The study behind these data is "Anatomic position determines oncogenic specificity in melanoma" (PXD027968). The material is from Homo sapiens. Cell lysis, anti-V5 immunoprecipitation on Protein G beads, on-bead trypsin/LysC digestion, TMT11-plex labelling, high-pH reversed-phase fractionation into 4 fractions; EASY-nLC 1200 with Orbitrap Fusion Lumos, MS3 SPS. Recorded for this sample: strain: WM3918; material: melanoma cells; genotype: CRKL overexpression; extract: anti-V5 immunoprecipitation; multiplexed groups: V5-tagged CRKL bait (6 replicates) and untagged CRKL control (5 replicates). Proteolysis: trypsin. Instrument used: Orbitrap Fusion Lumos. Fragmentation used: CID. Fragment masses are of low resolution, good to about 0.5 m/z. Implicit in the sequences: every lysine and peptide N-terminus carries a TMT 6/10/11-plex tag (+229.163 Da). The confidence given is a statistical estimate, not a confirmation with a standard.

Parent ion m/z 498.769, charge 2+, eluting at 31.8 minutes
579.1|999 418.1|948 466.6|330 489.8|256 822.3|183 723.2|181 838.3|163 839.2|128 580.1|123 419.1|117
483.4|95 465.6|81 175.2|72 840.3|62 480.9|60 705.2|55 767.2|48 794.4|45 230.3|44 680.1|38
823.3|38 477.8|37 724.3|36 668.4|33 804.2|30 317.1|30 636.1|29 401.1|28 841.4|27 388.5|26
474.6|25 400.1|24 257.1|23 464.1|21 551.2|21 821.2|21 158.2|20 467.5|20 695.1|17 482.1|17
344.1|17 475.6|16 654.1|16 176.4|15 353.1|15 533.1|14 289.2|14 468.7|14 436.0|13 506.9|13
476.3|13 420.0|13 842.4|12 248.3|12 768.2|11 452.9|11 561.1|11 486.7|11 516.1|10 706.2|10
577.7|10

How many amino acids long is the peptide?
7 residues long.

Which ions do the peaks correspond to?
418.1 [y4]; 680.1 [y6]; 317.1 [b1]; 464.1 [b2]; 579.1 [b3]; 636.1 [b4]; 723.2 [b5]; 822.3 [b6]; 400.1 [y4-H2O]; 401.1 [y4-NH3]; 705.2 [b5-H2O]; 551.2 [a3]; 489.8 [prec-H2O++]; 419.1 [y4 13C]; 580.1 [b3 13C]; 706.2 [b5-H2O 13C]; 724.3 [b5 13C]; 823.3 [b6 13C]

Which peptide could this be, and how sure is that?
SFDGSVR
Probability: 0.99
Not ruled out: none in contention

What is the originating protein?
Nucleolin (NCL, P19338), residues 591 to 597.

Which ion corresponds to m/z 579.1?
m/z 579.1 is identified as b3, representing the first 3 residues (SFD), charge 1+.

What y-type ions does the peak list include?
y4 and y6.

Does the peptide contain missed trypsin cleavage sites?
No missed sites.